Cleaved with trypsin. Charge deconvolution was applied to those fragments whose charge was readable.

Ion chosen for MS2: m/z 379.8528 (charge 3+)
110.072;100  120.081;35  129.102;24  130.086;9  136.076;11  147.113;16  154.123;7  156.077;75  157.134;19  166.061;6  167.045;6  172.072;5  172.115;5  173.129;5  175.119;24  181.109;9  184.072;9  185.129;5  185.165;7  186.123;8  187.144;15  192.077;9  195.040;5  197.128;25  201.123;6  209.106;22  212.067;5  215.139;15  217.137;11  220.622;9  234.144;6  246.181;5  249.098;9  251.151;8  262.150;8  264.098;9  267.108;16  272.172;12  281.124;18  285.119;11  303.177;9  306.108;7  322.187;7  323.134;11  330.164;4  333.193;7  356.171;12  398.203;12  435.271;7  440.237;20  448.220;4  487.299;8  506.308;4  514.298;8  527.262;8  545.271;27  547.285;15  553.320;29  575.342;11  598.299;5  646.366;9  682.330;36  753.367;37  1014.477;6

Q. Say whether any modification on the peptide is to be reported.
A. No.

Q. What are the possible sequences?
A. NNGVAHFLEH - confident, 99%

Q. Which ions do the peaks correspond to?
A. immonium H 110.072 | immonium F 120.081 | y1 156.077 | b2-NH3 212.067 | y2-H2O 267.108 | y2 285.119 | int. AHF 356.171 | y3 398.203 | y4-H2O 527.262 | y4 545.271 | y5 682.330 | y6 753.367

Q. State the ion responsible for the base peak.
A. m/z 110.072 is assigned as immonium H, that is, the immonium ion of histidine.

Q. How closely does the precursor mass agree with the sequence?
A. By calculation the m/z is 379.8527, which means an error of +0.2 ppm.